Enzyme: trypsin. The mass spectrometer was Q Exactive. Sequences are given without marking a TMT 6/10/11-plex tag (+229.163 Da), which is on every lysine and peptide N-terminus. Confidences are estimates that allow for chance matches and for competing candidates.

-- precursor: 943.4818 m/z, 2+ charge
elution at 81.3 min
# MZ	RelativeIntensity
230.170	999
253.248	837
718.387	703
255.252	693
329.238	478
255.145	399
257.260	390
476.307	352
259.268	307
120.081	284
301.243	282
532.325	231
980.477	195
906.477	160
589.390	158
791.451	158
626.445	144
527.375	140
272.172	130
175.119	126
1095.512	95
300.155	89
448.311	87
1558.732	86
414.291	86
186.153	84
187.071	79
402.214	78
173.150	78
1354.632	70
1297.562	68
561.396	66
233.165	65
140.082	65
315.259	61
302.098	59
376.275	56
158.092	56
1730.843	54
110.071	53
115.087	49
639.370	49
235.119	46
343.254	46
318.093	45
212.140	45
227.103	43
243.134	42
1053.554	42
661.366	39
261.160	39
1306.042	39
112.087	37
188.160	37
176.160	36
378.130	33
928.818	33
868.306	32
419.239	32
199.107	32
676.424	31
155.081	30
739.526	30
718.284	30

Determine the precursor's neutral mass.
Taking the proton mass 1.00728 off the m/z and then multiplying by 2 gives 1884.949 Da.

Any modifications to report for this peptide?
None to report.

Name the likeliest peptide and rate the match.
- VFISDDFDGELFPR (prob. 99%)

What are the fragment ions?
y1 = 175.12; y2 = 272.17; y3 = 419.24; y4 = 532.33; y5 = 661.37; y6 = 718.39; y8 = 980.48; y9 = 1095.51; y11 = 1297.56; b1 = 329.24; b2 = 476.31; b3 = 589.39; b4 = 676.42; b5 = 791.45; b6 = 906.48; b7 = 1053.55; b10 = 1354.63; y1-NH3 = 158.09; y2-NH3 = 255.15; y3-NH3 = 402.21; a1 = 301.24; a2 = 448.31; a3 = 561.40; internal GE = 187.07; internal FI-CO = 233.17; internal EL = 243.13; internal FI = 261.16; internal GEL = 300.16; internal DGE = 302.10; internal SDD = 318.09; internal DDF = 378.13; imm. R-NH3 = 112.09; imm. F = 120.08; whole tag = 230.17

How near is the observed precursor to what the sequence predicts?
That is an error of +1.6 ppm, since the calculated m/z is 943.4803.